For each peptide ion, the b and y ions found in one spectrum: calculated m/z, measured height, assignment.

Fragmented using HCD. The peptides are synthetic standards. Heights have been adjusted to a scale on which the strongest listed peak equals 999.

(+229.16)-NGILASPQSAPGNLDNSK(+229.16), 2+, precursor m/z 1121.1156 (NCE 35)
344.21 150 b1
376.28 170 y1
401.23 390 b2
463.31 160 y2
514.32 659 b3
577.35 480 y3
627.40 619 b4
692.38 160 y4
698.44 629 b5
728.88 10 y12^2
785.47 579 b6
805.46 100 y5
919.50 70 y6
976.53 70 y7
1010.58 90 b8
1073.58 999 y8
1097.62 150 b9
1144.62 150 y9
1168.65 160 b10
1231.65 160 y10
1322.73 10 b12
1359.71 30 y11
1436.77 20 b13
1456.76 370 y12
1543.79 130 y13
1614.83 80 y14
1664.88 40 b15
1727.91 50 y15
1898.02 10 y17

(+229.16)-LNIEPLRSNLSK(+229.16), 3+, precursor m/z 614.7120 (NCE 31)
343.25 130 b1
376.28 90 y1
457.30 100 b2
463.31 180 y2
467.29 20 y6^2
533.33 150 b7^2
570.38 110 b3
572.36 999 y8^2
576.39 90 y3
576.85 30 b8^2
633.87 40 b9^2
636.88 80 y9^2
690.43 90 y4
693.42 70 y10^2
699.42 679 b4
733.93 40 b11^2
750.44 320 y11^2
777.47 180 y5
909.56 40 b6

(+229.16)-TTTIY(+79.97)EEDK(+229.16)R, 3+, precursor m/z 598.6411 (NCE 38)
175.12 150 y1
266.69 999 y2^2
324.21 120 y3^2
331.22 70 b1
388.73 90 y4^2
432.27 50 b2
453.25 20 y5^2
532.38 70 y2
533.31 120 b3
574.76 20 y6^2
631.30 10 y7^2
646.40 120 b4
647.40 40 y3
681.83 30 y8^2
732.35 50 y9^2
810.40 100 b9^2
889.43 40 b5
1018.47 30 b6
1147.51 20 b7
1148.52 10 y6
1262.54 80 b8

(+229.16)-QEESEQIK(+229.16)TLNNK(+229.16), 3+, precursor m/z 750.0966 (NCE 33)
358.23 410 b1
376.28 330 y1
487.27 350 b2
490.32 210 y2
588.38 360 y6^2
604.36 460 y3
616.31 310 b3
644.92 190 y7^2
703.35 210 b4
708.95 440 y8^2
715.90 999 b8^2
717.45 320 y4
766.42 559 b9^2
773.47 90 y9^2
816.99 480 y10^2
818.49 609 y5
822.96 410 b10^2
832.39 300 b5
879.99 290 b11^2
881.51 400 y11^2
937.01 480 b12^2
946.03 969 y12^2
960.45 470 b6
1073.53 260 b7
1175.75 210 y6

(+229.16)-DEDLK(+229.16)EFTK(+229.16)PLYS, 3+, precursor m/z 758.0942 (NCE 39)
269.11 170 y2
345.20 450 b1
382.20 20 y3
474.24 220 b2
479.25 140 y4
530.31 140 b5^2
589.27 999 b3
594.83 240 b6^2
668.36 100 b7^2
702.35 130 b4
718.89 100 b8^2
785.97 20 y9^2
836.51 90 y5
842.51 80 y10^2
897.52 20 b9^2
937.56 40 y6
964.54 20 y12^2
1084.62 50 y7
1188.65 50 b6
1213.67 30 y8
1436.77 30 b8

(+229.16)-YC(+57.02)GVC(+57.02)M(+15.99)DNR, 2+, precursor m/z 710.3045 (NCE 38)
175.12 140 y1
289.16 999 y2
393.23 160 b1
404.19 30 y3
553.26 80 b2
610.29 90 b3
709.35 230 b4
869.38 120 b5
1027.38 20 y8
1131.45 30 b7

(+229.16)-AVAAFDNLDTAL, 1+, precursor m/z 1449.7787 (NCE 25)
301.21 120 b1
400.28 280 b2
471.31 290 b3
542.35 390 b4
689.42 320 b5
804.45 999 b6
908.44 20 y8
918.49 350 b7
979.47 20 y9
1031.57 589 b8
1050.51 30 y10
1146.60 889 b9
1149.58 20 y11
1247.65 440 b10
1318.68 619 b11

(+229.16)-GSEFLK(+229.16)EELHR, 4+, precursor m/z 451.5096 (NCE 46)
156.59 40 y2^2
175.12 480 y1
287.19 190 b1
312.18 150 y2
374.22 440 b2
425.26 160 y3
477.27 10 y9^3
503.27 999 b3
520.81 90 y6^2
554.30 90 y4
560.84 40 b6^2
577.35 20 y7^2
650.33 210 b4
683.35 70 y5
763.42 20 b5

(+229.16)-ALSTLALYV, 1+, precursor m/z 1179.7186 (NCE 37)
281.15 30 y2
301.21 699 b1
414.29 539 b2
501.32 629 b3
602.37 999 b4
715.46 899 b5
786.49 969 b6
899.58 190 b7
1062.64 30 b8

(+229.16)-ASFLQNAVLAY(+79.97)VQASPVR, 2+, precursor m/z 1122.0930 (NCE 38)
175.12 500 y1
301.21 619 b1
371.24 529 y3
388.24 819 b2
458.27 340 y4
529.31 180 y5
535.31 999 b3
648.39 649 b4
657.37 180 y6
756.44 140 y7
776.45 569 b5
890.49 490 b6
961.53 639 b7
999.47 130 y8
1060.60 500 b8
1070.50 290 y9
1173.68 260 b9
1183.59 350 y10
1244.72 150 b10
1282.66 220 y11
1353.69 180 y12
1467.74 180 y13
1487.75 50 b11
1586.82 40 b12
1708.88 70 y15
1855.95 40 y16
1942.98 50 y17

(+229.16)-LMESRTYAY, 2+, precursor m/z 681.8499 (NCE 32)
182.08 220 y1
253.12 230 y2
343.25 500 b1
423.74 300 b5^2
474.29 290 b2
555.79 270 b7^2
591.31 480 b8^2
603.34 789 b3
690.37 170 b4
760.36 999 y6
889.41 210 y7
1020.45 859 y8

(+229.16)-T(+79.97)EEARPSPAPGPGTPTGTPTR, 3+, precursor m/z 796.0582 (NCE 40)
175.12 779 y1
365.20 120 y7^2
373.22 300 y3
411.18 170 b1
448.71 70 b5^2
474.27 70 y4
492.76 180 y10^2
521.27 90 y11^2
531.29 190 y5
569.80 310 y12^2
624.79 100 b9^2
632.34 140 y6
653.84 60 y14^2
669.27 130 b3
701.83 100 b11^2
729.39 999 y7
829.39 70 b14^2
830.44 120 y8
859.45 709 y18^2
887.46 170 y9
923.97 180 y19^2
984.51 310 y10
988.50 350 y20^2
1041.53 390 y11
1138.59 869 y12
1209.62 130 y13
1306.68 200 y14
1490.76 360 y16

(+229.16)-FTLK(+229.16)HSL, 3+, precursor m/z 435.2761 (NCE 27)
110.07 190 imm(H)
132.10 20 y1
219.13 140 y2
356.19 70 y3
377.24 10 b1
474.82 999 b4^2
478.29 50 b2
543.35 360 b5^2
586.86 20 b6^2
591.37 20 b3